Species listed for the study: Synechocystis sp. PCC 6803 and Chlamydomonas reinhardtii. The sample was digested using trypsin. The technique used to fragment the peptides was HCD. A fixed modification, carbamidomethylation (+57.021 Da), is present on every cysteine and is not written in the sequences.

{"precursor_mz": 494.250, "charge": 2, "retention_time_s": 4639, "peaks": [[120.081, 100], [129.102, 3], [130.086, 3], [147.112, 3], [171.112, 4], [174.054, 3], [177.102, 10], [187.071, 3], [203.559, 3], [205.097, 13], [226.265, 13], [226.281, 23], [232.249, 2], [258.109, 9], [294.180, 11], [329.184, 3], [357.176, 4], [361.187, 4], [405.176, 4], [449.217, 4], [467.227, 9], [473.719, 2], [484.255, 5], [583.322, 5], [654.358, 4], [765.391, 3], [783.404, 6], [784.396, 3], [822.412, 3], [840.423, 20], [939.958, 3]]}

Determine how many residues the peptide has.
Residue count: 8.

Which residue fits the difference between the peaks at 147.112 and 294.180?
Between the peaks lies a gap of 147.068, matching phenylalanine (F), for which the residue mass is 147.068.

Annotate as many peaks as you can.
mz,ion
147.112,y1
294.180,y2
484.255,y3
583.322,y4
654.358,y5
783.404,y6
840.423,y7
205.097,b2
405.176,b4
129.102,y1-H2O
130.086,y1-NH3
467.227,y3-NH3
765.391,y6-H2O
822.412,y7-H2O
177.102,a2
171.112,internal AV
187.071,internal GE
258.109,internal GEA
357.176,internal GEAV
361.187,internal AVW(+3.99)
120.081,F immonium

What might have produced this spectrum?
1. FGEAVW(+3.99)FK [probable, 90%]